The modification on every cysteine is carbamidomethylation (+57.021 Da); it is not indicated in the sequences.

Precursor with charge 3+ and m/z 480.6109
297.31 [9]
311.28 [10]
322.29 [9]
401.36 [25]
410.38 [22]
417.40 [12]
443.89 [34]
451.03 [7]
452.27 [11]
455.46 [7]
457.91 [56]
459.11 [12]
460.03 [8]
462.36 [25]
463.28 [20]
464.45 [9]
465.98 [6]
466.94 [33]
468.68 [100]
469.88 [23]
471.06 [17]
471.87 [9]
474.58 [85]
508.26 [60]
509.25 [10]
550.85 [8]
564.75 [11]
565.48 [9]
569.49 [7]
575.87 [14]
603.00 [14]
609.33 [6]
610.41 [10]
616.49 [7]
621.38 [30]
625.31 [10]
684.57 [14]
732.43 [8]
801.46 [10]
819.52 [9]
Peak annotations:
* 311.28 = b6++ or y4++
* 322.29 = y2+
* 401.36 = b8-H2O++ or y6-H2O++
* 410.38 = y6++ or b8++
* 457.91 = b9-H2O++ or y7-H2O++
* 466.94 = y7++ or b9++
* 474.58 = p-H2O+++
* 508.26 = y3+ or b5+
* 550.85 = b10-H2O++
* 621.38 = y4+ or b6+
* 801.46 = b8-H2O+ or y6-H2O+
* 819.52 = y6+ or b8+
Peptide call: ATVHVLPTLWFR
Estimated confidence: almost certain, 99%
Modified residues: none; Formula: C70H106N18O15; Mass error: +1.6 ppm; Matched intensity: 46%; Bond coverage: 1 of 11; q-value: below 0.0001

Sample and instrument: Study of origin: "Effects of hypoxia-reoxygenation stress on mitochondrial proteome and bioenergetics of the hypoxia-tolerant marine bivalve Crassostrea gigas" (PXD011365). Source species: Magallana gigas. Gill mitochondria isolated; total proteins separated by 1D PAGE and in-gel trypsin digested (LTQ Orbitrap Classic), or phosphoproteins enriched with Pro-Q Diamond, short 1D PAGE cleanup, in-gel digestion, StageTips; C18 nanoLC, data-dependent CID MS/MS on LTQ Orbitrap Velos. Sample conditions: material: gill mitochondria; extract: phosphoprotein-enriched mitochondrial proteins. Peptides were produced with trypsin as the protease. Fragment masses are of low resolution, good to about 0.5 m/z.